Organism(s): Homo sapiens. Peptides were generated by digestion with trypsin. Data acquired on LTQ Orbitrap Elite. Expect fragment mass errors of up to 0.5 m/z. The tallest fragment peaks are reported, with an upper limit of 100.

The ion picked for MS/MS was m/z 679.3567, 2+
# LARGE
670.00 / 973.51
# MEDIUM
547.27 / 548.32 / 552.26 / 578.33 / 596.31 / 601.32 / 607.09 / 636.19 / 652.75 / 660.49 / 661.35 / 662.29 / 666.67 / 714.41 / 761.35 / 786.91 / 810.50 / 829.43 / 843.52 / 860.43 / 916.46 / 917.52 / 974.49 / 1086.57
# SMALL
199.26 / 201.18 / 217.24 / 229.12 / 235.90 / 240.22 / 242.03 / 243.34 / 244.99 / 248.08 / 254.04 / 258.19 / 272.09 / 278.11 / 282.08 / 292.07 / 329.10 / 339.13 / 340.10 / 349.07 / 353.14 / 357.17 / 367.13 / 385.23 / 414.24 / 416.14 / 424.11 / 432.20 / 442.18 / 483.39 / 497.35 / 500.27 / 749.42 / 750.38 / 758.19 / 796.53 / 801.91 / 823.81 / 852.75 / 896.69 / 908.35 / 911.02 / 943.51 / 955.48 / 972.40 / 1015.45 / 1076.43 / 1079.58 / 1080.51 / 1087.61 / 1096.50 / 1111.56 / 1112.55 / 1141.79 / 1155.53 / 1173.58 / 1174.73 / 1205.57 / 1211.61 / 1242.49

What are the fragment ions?
282.08: y2 +TR(+6), 353.14: y3 +A, 500.27: y4 +F, 601.32: y5 +T, 714.41: y6 +L, 829.43: y7 +D, 916.46: y8 +S, 973.51: y9 +G, 1086.57: y10 +L, 1173.58: y11 +S, 272.09: b3 +SPS, 385.23: b4 +L, 442.18: b5 +G, 1076.43: b11, 955.48: y9-H2O, 578.33: y11-H2O++, 254.04: b3-H2O, 367.13: b4-H2O, 424.11: b5-H2O, 357.17: a4, 414.24: a5, 670.00: parent-H2O++, 917.52: y8 M+1, 974.49: y9 M+1, 1087.61: y10 M+1, 1174.73: y11 M+1

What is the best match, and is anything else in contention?
SPSLGSDLTFATR(+6) (prob. 99%)

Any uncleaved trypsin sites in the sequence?
Missed cleavages: none.

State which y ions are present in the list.
y2, y3, y4, y5, y6, y7, y8, y9, y10 and y11.